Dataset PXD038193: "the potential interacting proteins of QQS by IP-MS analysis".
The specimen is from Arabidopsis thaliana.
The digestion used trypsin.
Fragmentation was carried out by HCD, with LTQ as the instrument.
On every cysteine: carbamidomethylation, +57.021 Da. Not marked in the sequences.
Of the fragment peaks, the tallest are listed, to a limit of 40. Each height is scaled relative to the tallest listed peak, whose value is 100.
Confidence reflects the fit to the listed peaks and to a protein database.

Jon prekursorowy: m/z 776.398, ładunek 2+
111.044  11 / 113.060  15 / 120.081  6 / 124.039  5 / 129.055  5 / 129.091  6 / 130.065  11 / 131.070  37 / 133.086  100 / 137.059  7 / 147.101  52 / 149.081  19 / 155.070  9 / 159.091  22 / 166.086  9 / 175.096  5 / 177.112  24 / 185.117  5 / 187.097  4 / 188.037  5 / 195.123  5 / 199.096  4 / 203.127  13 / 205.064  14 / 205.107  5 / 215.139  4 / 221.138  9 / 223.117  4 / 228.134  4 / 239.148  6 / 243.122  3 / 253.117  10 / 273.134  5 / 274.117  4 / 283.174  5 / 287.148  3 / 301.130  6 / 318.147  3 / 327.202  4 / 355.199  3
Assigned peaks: no ion series assigned
Candidate peptides: not identified